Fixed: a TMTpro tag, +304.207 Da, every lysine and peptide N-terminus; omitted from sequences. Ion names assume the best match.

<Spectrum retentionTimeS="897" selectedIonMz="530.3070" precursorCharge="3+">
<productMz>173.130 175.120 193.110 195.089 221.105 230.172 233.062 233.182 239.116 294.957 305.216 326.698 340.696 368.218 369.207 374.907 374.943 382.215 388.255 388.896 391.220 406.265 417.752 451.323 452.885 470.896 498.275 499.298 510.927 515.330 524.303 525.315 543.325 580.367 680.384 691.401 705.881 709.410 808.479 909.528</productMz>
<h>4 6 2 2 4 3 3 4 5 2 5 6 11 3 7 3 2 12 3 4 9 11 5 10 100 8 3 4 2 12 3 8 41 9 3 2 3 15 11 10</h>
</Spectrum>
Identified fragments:
  543.325 b2
  709.410 y3
  382.215 b4-H2O^2
  515.330 a2
  406.265 b1
  340.696 b3^2
  808.479 y4
  451.323 y1
  909.528 y5
  580.367 y2
  391.220 b4^2
  525.315 b2-H2O
  239.116 int(HT)
  305.216 tag ion
  221.105 int(HT-H2O)
  680.384 b3
  524.303 prec-H2O^3
  691.401 y3-H2O
ID: THHTVEEK (almost certain)
Modifications: only the fixed ones
Elemental formula: C57[13C]14H115N15[15N]4O21
Calculated mass: 1587.8866 Da
Mass error: +7.9 ppm
Explained intensity: 50%
Bonds covered: 7 of 7
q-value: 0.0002
Protein match: Apoptotic chromatin condensation inducer in the nucleus (Acin1, Q9JIX8)
Residues: 762-769
Precursor neutral mass: 1587.899 Da
Residues the ladder does not order: none

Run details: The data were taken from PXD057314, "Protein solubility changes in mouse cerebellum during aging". The specimen is from Mus musculus. The study examines how protein solubility in mouse cerebellum changes with age, profiling soluble and insoluble (insolubilome) tissue fractions. Samples were pooled in one 18-plex TMT set, and each run is one basic pH reverse phase fraction of that pooled mix. Conditions of this sample: run type: fraction series; material: cerebellum; fraction: 54. The digest was prepared with trypsin. MS instrument: Orbitrap Exploris 480 | fragmentation: HCD.